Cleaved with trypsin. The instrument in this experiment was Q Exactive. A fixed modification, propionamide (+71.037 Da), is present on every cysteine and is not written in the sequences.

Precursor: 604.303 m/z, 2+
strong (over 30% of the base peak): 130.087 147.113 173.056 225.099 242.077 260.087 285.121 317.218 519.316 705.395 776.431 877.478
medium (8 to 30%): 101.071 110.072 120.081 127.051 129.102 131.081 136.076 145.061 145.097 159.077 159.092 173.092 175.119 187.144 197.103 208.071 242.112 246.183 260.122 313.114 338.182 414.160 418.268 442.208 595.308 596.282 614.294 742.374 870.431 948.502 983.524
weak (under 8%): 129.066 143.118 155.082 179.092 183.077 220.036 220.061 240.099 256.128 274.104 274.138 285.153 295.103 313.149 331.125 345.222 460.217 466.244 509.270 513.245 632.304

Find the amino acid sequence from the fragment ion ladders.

The precursor sits at m/z 604.303 with charge 2+, so the neutral mass is 1206.591 Da.

y series, C-terminal residue first, counted from water plus a proton (19.018):
y1 147.113: +128.095 = K
y2 246.183: +99.070 = V
y3 317.218: +71.035 = A
y4 418.268: +101.050 = T
y5 519.316: +101.048 = T
y6 705.395: +186.079 = W
y7 776.431: +71.036 = A
y8 877.478: +101.047 = T
Last y -> MH+ (whole peptide): 330.12 = an open gap

b series, N-terminal end first, starting from the mass of a proton (1.007):
b2 173.056: +172.049 = a gap that may be D + G (this step gives no order)
b3 260.087: +87.031 = S
b4 331.125: +71.038 = A

What the steps support is <172.049>SATAWTTAVK; they leave the rest open.

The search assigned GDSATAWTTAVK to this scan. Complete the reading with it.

GD weighs 172.048, for the gap of 172.049.
Total: 1206.588 Da calculated, 1206.591 Da from the precursor.

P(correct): 99%
Matched peaks: 242.077 = b3-H2O+; 705.395 = y6+; 877.478 = y8+; 776.431 = y7+; 147.113 = y1+; 519.316 = y5+; 317.218 = y3+; 260.087 = b3+; 173.056 = b2+; 130.087 = y1-NH3+; 418.268 = y4+; 129.102 = y1-H2O+; 313.114 = b4-H2O+; 173.092 = int. AT; 246.183 = y2+; 159.092 = Imm-W; 131.081 = int. SA-CO; 159.077 = int. SA; 242.112 = int. SAT-H2O; 145.097 = int. AT-CO; 260.122 = int. SAT; 145.061 = a2+; 414.160 = b5-H2O+; 155.082 = int. AT-H2O; 466.244 = y9-NH3++; 509.270 = y10-H2O++; 331.125 = b4+; 256.128 = int. TTA-H2O; 274.104 = int. DSA; 274.138 = int. TTA; 460.217 = int. TAWT
Another precursor seems to contribute: SHIQFYDGIK, 2+, precursor 604.31. Ions: 225.099 = b2+; 338.182 = b3+; 595.308 = y5+; 742.374 = y6+; 870.431 = y7+; 983.524 = y8+